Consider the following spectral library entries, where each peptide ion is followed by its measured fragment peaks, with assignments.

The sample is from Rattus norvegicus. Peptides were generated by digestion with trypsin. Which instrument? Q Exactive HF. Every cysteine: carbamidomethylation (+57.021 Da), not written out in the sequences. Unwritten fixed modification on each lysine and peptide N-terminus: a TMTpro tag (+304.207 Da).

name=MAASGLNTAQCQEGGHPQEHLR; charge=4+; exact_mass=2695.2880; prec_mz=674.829
n	m/z (Th)	Relative	assignment
1	110.0711	1124	Imm-H
2	143.1178	443
3	145.0970	244
4	175.1188	1133	y_1+
5	188.1028	258	int(NT-CO)
6	198.0871	648	int(NT-H2O)
7	200.1028	255	int(AQ)
8	216.0977	851	int(NT)
9	272.0699	275
10	288.2028	391	y_2+
11	289.0964	549	int(QC)
12	323.2249	765
13	418.1387	220	int(CQE)
14	425.2617	926	y_3+
15	436.2546	1404	b_1+
16	507.2919	2365	b_2+
17	554.3043	625	y_4+
18	578.3289	2169	b_3+
19	635.3079	289	y_11-H2O++
20	641.2459	285
21	647.3504	1383	b_4-H2O+
22	665.3615	1689	b_4+
23	669.2407	394
24	682.3626	499	y_5+
25	704.3721	1895	b_5-H2O+
26	715.3232	236	y_12-H2O++
27	721.3804	468
28	722.3824	7471	b_5+
29	752.2773	408
30	762.3887	584	y_6-NH3+
31	770.8408	219
32	779.3540	941	y_13-H2O++
33	779.4147	10000	y_6+
34	780.2736	393
35	797.2980	218
36	807.4714	649	a_6+
37	835.4662	2717	b_6+
38	840.3426	217
39	868.3359	321
40	916.4738	1263	y_7+
41	922.4154	299	y_16-H2O++
42	949.5093	895	b_7+
43	973.4955	622	y_8+
44	1030.5168	3123	y_9+
45	1032.5457	1049	b_8-H2O+
46	1050.5576	659	b_8+
47	1076.5730	263
48	1141.5448	582	y_10-H2O+
49	1159.5591	2096	y_10+
50	1270.5930	1364	y_11-NH3+
51	1287.6187	1299	y_11+
52	1430.6245	621	y_12-NH3+
53	1447.6490	3445	y_12+
54	1541.6611	378
55	1557.6945	331	y_13-H2O+
56	1558.6831	2778	y_13-NH3+
57	1575.7075	1490	y_13+
58	1611.7073	386
59	1646.7441	2159	y_14+
60	1729.7717	338	y_15-H2O+
61	1747.7917	999	y_15+
62	1826.7897	520
63	1844.8113	828	y_16-NH3+
64	1861.8352	950	y_16+
Confidence: 0.99

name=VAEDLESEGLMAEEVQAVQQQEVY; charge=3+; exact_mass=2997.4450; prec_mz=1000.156
n	m/z (Th)	Relative	assignment
1	136.0755	406	Imm-Y
2	182.0809	901	y_1+
3	199.0711	523	int(ES-H2O)
4	201.0868	510	int(AE)
5	201.1231	474
6	217.0817	572	int(ES)
7	228.1340	531	int(VQ)
8	239.1136	421
9	240.0977	1194	int(QE-H2O)
10	241.0817	339	int(EE-H2O)
11	257.1240	954	int(QQ)
12	258.1081	837	int(QE)
13	259.0923	472	int(EE)
14	274.1034	1616	int(SEG)
15	281.1476	830	y_2+
16	299.1711	760	int(VQA)
17	330.1294	520	int(AEE)
18	332.1273	418	int(MAE)
19	339.1654	449	int(EVQ-H2O)
20	340.1478	338
21	357.1765	611	int(EVQ)
22	368.1562	1061	int(QQE-H2O)
23	369.1401	666
24	385.1829	370	int(QQQ)
25	386.1667	484	int(QQE)
26	404.2826	1055	b_1+
27	410.2037	364
28	461.1700	393	int(MAEE)
29	468.2063	397
30	475.3197	615	b_2+
31	496.2148	438
32	497.1974	766
33	514.2256	596	int(QQQE)
34	539.2448	313
35	555.2881	348
36	557.2565	380
37	596.2656	323
38	604.3625	991	b_3+
39	613.2953	510
40	628.2932	371
41	719.3894	4841	b_4+
42	727.3622	309
43	759.3334	361
44	795.3636	327
45	832.4730	4834	b_5+
46	911.4557	331
47	943.5057	444	b_6-H2O+
48	961.5156	8330	b_6+
49	1012.5279	422
50	1030.5367	2388	b_7-H2O+
51	1048.5479	2532	b_7+
52	1141.5688	332
53	1159.5793	2878	b_8-H2O+
54	1177.5905	2024	b_8+
55	1216.6010	1821	b_9-H2O+
56	1234.6119	10000	b_9+
57	1319.7015	456	a_10+
58	1329.6847	600	b_10-H2O+
59	1347.6963	4541	b_10+
60	1478.7365	1763	b_11+
61	1549.7736	1052	b_12+
62	1678.8145	510	b_13+
63	1807.8575	346	b_14+
64	2106.0222	754	b_17+
Confidence: 0.99

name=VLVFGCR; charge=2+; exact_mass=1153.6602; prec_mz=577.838
n	m/z (Th)	Relative	assignment
1	110.0712	513
2	112.0868	211	Imm-R-NH3
3	120.0807	687	Imm-F
4	158.0923	284	y_1-NH3+
5	175.1188	894	y_1+
6	213.1595	112
7	218.0593	237
8	230.1700	230
9	233.1802	165
10	305.2141	385	cleaved tag
11	318.1229	370	y_2-NH3+
12	323.2249	177
13	328.2330	115
14	335.1489	109	y_2+
15	365.1270	142	int(FGC)
16	375.1442	485	y_3-NH3+
17	376.2877	345	a_1+
18	392.1706	233	y_3+
19	404.2825	887	b_1+
20	449.3044	120
21	451.3196	198
22	517.3664	1056	b_2+
23	522.2123	624	y_4-NH3+
24	523.3269	116
25	532.3321	164
26	539.2391	336	y_4+
27	586.3641	214
28	588.4391	117	a_3+
29	616.4348	1246	b_3+
30	621.2803	145	y_5-NH3+
31	638.3069	269	y_5+
32	751.3915	888	y_6+
33	763.5032	346	b_4+
34	820.5252	260	b_5+
35	835.5886	123
36	850.4595	217
37	903.5229	176
38	907.5422	109
39	922.4933	356
40	925.5042	432
41	933.4999	136
42	976.5026	993
43	979.5128	166
44	980.5151	331
45	981.5186	622
46	993.5310	3091
47	994.5290	5859
48	997.5410	10000
49	1025.5356	1460
50	1154.6663	5723	precursor+
Confidence: 0.99